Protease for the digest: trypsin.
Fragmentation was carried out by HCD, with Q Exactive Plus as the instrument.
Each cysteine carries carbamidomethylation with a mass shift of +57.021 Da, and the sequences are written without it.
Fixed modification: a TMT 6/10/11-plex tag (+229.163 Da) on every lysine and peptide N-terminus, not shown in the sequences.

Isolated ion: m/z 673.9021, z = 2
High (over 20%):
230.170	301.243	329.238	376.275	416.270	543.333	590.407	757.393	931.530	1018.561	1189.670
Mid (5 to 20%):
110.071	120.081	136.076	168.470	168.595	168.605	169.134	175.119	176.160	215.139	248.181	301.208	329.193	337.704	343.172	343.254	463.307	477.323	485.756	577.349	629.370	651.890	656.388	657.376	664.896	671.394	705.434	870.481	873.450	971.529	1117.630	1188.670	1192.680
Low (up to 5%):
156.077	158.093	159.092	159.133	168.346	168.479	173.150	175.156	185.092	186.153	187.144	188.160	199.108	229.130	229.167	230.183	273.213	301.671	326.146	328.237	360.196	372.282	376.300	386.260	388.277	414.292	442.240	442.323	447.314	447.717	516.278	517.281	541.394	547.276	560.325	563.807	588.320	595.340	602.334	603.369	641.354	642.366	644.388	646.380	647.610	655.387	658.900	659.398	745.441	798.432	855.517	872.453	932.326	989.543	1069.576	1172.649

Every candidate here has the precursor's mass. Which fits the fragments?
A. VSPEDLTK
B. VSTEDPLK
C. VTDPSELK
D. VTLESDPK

VSPEDLTK, listed as A.

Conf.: 99%
Assigned peaks:
y1: 376.275
y2: 477.323
y3: 590.407
y4: 705.434
y6: 931.530
y7: 1018.561
b1: 329.238
b2: 416.270
b4: 642.366
b5: 757.393
b6: 870.481
b7: 971.529
a1: 301.243
a2: 388.277
precursor-H2O(2+): 664.896
intact tag: 230.170